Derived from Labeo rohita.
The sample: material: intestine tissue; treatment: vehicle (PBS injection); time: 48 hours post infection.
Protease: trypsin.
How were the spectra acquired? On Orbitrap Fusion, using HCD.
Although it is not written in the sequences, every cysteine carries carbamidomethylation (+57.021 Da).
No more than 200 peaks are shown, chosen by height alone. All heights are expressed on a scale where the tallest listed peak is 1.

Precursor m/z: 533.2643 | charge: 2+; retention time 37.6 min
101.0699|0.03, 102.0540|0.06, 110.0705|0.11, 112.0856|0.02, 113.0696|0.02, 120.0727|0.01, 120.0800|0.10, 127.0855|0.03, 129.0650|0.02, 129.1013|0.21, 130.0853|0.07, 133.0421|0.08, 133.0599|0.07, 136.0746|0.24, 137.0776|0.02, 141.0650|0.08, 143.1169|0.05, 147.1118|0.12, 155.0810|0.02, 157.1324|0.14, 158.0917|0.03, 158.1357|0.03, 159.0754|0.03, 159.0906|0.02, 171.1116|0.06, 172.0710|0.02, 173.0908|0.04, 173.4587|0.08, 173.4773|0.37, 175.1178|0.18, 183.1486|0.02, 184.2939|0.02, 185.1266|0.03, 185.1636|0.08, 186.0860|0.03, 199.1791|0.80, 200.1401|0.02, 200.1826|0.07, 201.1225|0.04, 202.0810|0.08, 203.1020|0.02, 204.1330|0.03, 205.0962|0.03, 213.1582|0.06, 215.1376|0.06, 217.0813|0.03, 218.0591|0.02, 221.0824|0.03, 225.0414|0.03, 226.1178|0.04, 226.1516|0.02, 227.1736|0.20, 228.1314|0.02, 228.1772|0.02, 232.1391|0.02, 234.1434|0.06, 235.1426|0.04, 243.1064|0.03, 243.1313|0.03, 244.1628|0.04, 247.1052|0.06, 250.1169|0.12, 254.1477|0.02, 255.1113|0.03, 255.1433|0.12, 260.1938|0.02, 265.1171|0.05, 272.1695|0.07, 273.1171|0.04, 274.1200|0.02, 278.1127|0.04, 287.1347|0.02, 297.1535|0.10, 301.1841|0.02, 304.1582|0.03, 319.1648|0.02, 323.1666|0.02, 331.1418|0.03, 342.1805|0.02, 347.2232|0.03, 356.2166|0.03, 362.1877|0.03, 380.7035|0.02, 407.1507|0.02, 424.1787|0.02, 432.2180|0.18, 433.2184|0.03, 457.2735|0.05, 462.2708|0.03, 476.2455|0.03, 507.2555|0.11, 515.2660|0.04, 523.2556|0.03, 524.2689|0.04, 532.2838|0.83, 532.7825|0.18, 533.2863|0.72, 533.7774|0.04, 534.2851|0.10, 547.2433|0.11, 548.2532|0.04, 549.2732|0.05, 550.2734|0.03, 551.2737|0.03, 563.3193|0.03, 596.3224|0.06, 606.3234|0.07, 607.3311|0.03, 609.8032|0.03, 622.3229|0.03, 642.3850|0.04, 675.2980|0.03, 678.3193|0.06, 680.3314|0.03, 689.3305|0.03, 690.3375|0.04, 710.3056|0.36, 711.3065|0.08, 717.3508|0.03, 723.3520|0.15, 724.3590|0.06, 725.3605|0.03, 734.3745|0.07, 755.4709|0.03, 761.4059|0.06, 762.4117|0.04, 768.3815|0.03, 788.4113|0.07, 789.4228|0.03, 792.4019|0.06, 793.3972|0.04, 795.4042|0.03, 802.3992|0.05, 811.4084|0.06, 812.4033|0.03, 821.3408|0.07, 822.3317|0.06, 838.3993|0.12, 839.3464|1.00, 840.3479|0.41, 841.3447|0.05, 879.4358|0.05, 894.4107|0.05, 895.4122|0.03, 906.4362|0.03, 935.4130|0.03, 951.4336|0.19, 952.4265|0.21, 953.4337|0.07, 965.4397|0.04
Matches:
1) LIEYDQER (0.99)
Modified residues: none
Formula: C46H72N12O17
Monoisotopic mass: 1064.5138 Da
Bond coverage: 7 of 7
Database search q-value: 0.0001
Source protein: H/ACA ribonucleoprotein complex subunit DKC1 (H4Q32_018982, A0ABQ8LJZ3)
Residues: 301-308
Species: Labeo rohita
Observed mass: 1064.514 Da
Fragment ions: 101.0699 imm. Q, 102.0540 imm. E, 112.0856 imm. R-NH3, 136.0746 imm. Y, 137.0776 imm. Y iso1, 158.0917 y1-NH3, 175.1178 y1, 199.1791 a2, 200.1826 a2 iso1, 215.1376 int(IE-CO), 227.1736 b2, 228.1772 b2 iso1, 243.1313 int(IE), 265.1171 y4-H2O++, 287.1347 y2-NH3, 304.1582 y2, 356.2166 b3, 407.1507 int(YDQ), 432.2180 y3, 433.2184 y3 iso1, 547.2433 y4, 710.3056 y5, 711.3065 y5 iso1, 821.3408 y6-H2O, 839.3464 y6, 840.3479 y6 iso1, 841.3447 y6 iso2, 935.4130 y7-NH3, 952.4265 y7, 953.4337 y7 iso1
Probably co-isolated: LGCQVCLSK/2 at m/z 532.77, with 147.1118 y1, 171.1116 b2, 234.1434 y2, 331.1418 b3, 507.2555 y4, 606.3234 y5, 894.4107 y7, 951.4336 y8